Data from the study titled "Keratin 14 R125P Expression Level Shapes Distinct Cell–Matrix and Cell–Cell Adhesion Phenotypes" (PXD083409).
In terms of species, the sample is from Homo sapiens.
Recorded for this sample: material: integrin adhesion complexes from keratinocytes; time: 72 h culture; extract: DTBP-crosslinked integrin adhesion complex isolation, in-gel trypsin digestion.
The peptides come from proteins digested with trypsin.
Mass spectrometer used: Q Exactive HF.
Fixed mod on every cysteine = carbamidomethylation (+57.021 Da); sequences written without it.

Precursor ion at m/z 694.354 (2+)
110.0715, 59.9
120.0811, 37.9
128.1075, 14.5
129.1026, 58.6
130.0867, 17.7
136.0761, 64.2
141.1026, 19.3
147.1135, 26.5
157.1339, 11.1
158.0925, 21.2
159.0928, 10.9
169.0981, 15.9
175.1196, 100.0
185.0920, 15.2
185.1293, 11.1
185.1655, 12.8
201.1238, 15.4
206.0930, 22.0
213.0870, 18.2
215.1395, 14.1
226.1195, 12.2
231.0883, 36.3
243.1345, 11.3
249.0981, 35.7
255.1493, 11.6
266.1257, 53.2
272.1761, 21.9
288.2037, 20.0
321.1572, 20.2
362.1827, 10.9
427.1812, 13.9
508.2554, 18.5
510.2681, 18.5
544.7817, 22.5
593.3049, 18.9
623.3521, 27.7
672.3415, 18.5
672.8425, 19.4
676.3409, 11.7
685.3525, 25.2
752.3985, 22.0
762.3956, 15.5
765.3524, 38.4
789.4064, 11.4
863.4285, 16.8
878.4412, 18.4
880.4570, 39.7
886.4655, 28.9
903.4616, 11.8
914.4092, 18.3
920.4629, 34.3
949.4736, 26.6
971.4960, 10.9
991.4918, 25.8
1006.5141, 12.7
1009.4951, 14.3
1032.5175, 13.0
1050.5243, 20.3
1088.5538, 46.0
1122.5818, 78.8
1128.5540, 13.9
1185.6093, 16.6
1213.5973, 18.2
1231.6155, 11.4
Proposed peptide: no reliable match